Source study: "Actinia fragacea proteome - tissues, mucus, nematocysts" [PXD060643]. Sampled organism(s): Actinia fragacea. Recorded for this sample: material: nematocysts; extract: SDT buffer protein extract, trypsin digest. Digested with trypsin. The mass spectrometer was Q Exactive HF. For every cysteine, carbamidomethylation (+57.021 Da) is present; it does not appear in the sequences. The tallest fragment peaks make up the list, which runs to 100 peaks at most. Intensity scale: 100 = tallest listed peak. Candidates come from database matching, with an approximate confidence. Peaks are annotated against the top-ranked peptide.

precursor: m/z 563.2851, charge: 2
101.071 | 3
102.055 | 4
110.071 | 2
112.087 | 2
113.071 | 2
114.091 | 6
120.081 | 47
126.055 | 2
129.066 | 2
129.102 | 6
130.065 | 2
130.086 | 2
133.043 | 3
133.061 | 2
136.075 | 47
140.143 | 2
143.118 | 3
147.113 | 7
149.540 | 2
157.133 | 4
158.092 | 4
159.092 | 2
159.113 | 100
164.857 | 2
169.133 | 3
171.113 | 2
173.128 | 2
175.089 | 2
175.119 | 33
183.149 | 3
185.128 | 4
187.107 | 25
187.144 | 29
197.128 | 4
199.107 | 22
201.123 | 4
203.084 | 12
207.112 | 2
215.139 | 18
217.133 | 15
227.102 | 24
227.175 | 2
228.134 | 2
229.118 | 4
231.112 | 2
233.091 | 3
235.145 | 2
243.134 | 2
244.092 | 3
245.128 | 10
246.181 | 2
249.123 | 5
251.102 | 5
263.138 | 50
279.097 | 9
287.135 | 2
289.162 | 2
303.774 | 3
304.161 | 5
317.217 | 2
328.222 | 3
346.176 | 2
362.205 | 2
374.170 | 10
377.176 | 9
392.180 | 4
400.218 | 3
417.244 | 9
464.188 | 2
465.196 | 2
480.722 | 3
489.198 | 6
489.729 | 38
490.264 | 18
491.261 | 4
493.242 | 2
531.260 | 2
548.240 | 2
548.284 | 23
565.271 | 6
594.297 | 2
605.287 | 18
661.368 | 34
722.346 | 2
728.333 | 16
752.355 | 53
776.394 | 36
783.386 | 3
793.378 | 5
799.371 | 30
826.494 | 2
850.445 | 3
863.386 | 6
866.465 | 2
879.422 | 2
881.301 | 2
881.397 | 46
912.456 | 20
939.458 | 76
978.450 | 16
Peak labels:
175.119  y1 +R
304.161  y2 +E
417.244  y3 +L
548.284  y4 +M
215.139  b2 +TL
362.205  b3 +F
158.092  y1-NH3
287.135  y2-NH3
400.218  y3-NH3
531.260  y4-NH3
374.170  y6-NH3 2+
197.128  b2-H2O
187.144  a2
102.055  immonium E
112.087  immonium R-NH3
120.081  immonium F
Leading candidate: TLFDTMLER
Chance of being right: 0.98
Modified residues: none; Precursor error: +1.8 ppm; Share of listed intensity explained: 18%; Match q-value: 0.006; Order taken from the database: T1-L2, D4-T5
Probably co-isolated: FPEFDLSDR, 2+, precursor 563.26. Ions: b2 245.128, y3 377.176, y4 490.264, y5 605.287, y6 752.355, y7 881.397, y8 978.450